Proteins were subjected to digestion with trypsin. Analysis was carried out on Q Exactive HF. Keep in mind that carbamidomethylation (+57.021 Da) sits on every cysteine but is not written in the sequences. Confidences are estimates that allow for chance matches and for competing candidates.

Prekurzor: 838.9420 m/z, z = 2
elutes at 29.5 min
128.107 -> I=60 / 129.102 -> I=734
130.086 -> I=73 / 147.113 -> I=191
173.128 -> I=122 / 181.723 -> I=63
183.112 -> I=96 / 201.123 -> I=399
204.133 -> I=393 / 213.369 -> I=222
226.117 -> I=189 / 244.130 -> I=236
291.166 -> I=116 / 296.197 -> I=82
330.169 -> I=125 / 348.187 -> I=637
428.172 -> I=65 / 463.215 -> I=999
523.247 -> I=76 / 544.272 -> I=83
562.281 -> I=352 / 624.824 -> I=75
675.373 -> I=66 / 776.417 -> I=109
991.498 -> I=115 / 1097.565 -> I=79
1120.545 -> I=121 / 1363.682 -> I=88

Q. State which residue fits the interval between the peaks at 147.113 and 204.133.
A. The spacing comes out at 57.020. That corresponds to glycine (G), residue mass 57.021.

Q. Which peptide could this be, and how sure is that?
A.
1. VTIDKENTTIVDGSGK: near certain

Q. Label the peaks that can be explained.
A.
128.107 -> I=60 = ? / 129.102 -> I=734 = y1-H2O
130.086 -> I=73 = y1-NH3 / 147.113 -> I=191 = y1
173.128 -> I=122 = a2 / 181.723 -> I=63 = ?
183.112 -> I=96 = b2-H2O / 201.123 -> I=399 = b2
204.133 -> I=393 = y2 / 213.369 -> I=222 = ?
226.117 -> I=189 = ? / 244.130 -> I=236 = DK internal
291.166 -> I=116 = y3 / 296.197 -> I=82 = b3-H2O
330.169 -> I=125 = ? / 348.187 -> I=637 = y4
428.172 -> I=65 = ? / 463.215 -> I=999 = y5
523.247 -> I=76 = ? / 544.272 -> I=83 = y6-H2O
562.281 -> I=352 = y6 / 624.824 -> I=75 = y12^2
675.373 -> I=66 = y7 / 776.417 -> I=109 = y8
991.498 -> I=115 = y10 / 1097.565 -> I=79 = ?
1120.545 -> I=121 = y11 / 1363.682 -> I=88 = y13

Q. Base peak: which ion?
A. The ion observed at m/z 463.215 is y5. It represents the last 5 residues (DGSGK), charge 1+.

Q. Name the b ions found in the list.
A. b2.